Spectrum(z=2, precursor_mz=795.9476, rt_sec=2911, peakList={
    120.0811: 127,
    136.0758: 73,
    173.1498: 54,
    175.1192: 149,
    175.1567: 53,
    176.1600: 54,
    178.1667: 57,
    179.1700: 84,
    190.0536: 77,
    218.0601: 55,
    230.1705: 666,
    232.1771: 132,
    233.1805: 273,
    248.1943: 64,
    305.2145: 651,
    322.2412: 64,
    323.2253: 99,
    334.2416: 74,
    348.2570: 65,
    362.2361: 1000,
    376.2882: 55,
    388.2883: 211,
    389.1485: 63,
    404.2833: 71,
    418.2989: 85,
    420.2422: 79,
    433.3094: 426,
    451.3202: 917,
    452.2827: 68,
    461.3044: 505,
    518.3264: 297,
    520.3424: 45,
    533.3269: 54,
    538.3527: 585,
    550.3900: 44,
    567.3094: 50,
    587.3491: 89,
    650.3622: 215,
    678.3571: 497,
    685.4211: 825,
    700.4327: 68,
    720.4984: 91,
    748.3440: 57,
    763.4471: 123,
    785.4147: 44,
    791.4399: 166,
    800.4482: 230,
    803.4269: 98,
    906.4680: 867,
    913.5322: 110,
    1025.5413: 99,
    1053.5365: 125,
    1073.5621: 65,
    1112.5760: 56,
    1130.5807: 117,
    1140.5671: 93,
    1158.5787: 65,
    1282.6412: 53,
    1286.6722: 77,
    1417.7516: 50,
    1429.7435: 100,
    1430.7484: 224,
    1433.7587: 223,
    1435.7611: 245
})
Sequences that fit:
* [+304.2071]-GVGC[+57.0215]LDFSK[+304.2071] (firm)
Chemical formula: C58[13C]14H117N13[15N]4O20S
Mass error: +4.6 ppm
Matched intensity: 67%
Cleavages seen: 8 of 8
Taxon: Rattus norvegicus
Neutral mass: 1589.881 Da
Order not shown by the fragments: none
Ions assigned:
120.0811 → imm F
218.0601 → GC[+57.0215] internal
305.2145 → intact tag
334.2416 → a(1)
362.2361 → b(1)
389.1485 → C[+57.0215]LD internal
433.3094 → a(2)
451.3202 → y(1)
461.3044 → b(2)
518.3264 → b(3)
520.3424 → y(2)-18
538.3527 → y(2)
650.3622 → a(4)
678.3571 → b(4)
685.4211 → y(3)
763.4471 → a(5)
791.4399 → b(5)
800.4482 → y(4)
906.4680 → b(6)
913.5322 → y(5)
1025.5413 → a(7)
1053.5365 → b(7)
1073.5621 → y(6)
1112.5760 → y(7)-18
1130.5807 → y(7)
1140.5671 → b(8)

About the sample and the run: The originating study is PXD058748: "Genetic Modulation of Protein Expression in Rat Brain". Origin (species): Rattus norvegicus. Sample conditions: material: whole brain. Enzymatic digestion was performed using trypsin. Measured on Orbitrap Fusion (HCD).